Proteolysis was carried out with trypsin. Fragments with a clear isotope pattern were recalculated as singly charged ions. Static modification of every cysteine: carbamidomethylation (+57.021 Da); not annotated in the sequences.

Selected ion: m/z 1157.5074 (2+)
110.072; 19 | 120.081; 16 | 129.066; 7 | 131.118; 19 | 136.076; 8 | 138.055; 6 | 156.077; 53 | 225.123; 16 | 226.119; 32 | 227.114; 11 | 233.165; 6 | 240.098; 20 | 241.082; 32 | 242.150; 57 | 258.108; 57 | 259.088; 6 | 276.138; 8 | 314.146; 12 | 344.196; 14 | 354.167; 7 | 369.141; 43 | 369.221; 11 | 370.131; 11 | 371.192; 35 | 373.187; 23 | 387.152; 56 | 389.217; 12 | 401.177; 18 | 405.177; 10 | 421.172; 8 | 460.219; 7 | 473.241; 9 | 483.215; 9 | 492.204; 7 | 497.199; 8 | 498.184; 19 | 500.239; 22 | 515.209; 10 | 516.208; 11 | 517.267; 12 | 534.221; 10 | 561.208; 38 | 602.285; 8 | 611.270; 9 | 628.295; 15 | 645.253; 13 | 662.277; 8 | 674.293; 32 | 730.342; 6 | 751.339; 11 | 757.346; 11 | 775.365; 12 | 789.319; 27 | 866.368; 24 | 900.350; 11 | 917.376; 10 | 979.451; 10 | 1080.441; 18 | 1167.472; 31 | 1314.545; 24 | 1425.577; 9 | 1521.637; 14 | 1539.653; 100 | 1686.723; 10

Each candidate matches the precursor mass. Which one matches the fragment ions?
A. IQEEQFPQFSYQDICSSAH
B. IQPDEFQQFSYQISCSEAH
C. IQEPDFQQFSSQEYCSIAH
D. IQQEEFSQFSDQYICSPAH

A, namely IQEEQFPQFSYQDICSSAH.

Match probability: 99%
Marked peaks: 1539.65: y13; 242.15: b2; 258.11: internal-QE; 387.15: internal-QEE; 156.08: y1; 369.14: internal-QEE-H2O; 561.21: y5; 371.19: b3; 674.29: y6; 226.12: internal-PQ; 1167.47: y10; 789.32: y7; 1314.55: y11; 373.19: internal-QFP; 500.24: b4; 240.10: internal-QE-H2O; 110.07: imm H; 1080.44: y9; 401.18: y4; 120.08: imm F; 225.12: b2-NH3; 628.30: b5; 1521.64: y13-H2O; 314.15: y3; 775.37: b6; 757.35: b6-H2O; 751.34: internal-PQFSYQ; 900.35: y8-NH3; 227.11: y2; 1686.72: y14; 515.21: internal-QEEQ; 917.38: y8; 534.22: internal-EEQF; 405.18: internal-EQF; 611.27: b5-NH3; 1425.58: y12-NH3; 136.08: imm Y; 354.17: b3-NH3; 460.22: internal-PQFS